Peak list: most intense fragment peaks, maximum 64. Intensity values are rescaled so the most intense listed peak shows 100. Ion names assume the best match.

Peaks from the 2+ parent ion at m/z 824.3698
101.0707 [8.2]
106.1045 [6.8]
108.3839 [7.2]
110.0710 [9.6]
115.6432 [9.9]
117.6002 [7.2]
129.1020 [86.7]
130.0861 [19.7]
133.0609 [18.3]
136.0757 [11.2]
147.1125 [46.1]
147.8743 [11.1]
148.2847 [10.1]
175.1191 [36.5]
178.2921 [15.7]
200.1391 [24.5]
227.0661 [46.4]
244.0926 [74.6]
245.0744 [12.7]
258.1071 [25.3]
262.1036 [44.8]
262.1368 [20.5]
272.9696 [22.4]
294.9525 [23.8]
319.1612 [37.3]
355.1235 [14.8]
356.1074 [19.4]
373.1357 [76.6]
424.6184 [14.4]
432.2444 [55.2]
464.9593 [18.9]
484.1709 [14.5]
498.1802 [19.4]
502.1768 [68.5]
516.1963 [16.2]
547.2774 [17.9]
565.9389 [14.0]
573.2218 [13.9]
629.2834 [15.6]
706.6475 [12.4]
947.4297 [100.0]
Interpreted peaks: Imm-Q (101.0707); y1-H2O (129.1020); y1-NH3 (130.0861); y1 (147.1125); int(AK) (200.1391); b2-H2O (227.0661); int(DQ) (244.0926); b2 (245.0744); int(QE) (258.1071); y2 (262.1368); y3 (319.1612); b3-H2O (355.1235); b3-NH3 (356.1074); b3 (373.1357); y4 (432.2444); b4-H2O (484.1709); b4 (502.1768); int(PSSED) (516.1963); y5 (547.2774); b5 (573.2218); y9 (947.4297)
Candidates:
  (+42.01)-SDQEAKPSSEDLGDK	99%
Modified residues: acetylation on the N-terminus
Molecular formula: C66H106N18O31
Monoisotopic mass: 1646.7271 Da
Precursor mass error: -1.3 ppm
Bond coverage: 10 of 14
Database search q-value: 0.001
Precursor neutral mass: 1646.725 Da

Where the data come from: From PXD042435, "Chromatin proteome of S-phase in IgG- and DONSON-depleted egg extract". Sample origin: Xenopus laevis. Recorded for this sample: material: egg extract replicating chromatin; fraction: band 07. Digested with trypsin. Spectrometer: Orbitrap Fusion Lumos.